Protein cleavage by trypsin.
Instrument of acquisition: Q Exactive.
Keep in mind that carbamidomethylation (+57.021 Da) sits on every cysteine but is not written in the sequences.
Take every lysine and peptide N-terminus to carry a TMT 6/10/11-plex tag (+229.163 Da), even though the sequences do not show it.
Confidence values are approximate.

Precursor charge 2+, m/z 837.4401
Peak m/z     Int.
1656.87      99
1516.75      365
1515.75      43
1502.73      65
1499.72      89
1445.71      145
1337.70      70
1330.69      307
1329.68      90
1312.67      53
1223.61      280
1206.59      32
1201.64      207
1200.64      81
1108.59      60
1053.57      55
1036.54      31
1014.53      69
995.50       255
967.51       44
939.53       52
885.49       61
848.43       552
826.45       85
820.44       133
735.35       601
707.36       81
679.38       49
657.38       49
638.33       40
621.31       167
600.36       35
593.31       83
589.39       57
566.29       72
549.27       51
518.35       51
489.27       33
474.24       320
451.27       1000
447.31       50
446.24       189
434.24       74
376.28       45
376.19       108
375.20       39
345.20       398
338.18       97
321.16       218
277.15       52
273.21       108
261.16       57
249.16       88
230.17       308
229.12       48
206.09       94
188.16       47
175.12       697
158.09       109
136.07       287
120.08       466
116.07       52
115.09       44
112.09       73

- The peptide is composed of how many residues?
  Peptide length = 11 residues.

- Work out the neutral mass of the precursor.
  The neutral mass is 1672.866 Da, from (m/z − 1.00728) × 2.

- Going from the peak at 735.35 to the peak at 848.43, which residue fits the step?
  With a residue mass of 113.08, leucine or isoleucine (L/I) matches the gap of 113.08.

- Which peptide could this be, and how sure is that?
  DEFNLFLDLYR
Match confidence: near certain, 99%

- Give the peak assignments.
  immonium R-NH3 (112.09), immonium F (120.08), immonium Y (136.07), y1-NH3 (158.09), y1 (175.12), int. LD (229.12), cleaved tag (230.17), int. LY-CO (249.16), int. LF (261.16), int. LY (277.15), y2-NH3 (321.16), y2 (338.18), b1 (345.20), int. FNL (375.20), int. FLD (376.19), y3-NH3 (434.24), a2 (446.24), y3 (451.27), b2 (474.24), int. LFLD (489.27), y4-NH3 (549.27), y4 (566.29), a3 (593.31), b3 (621.31), y5 (679.38), a4 (707.36), b4 (735.35), a5 (820.44), y6 (826.45), b5 (848.43), y7 (939.53), a6 (967.51), b6 (995.50), y8-NH3 (1036.54), y8 (1053.57), b7 (1108.59), y9 (1200.64), b8-NH3 (1206.59), b8 (1223.61), y10 (1329.68)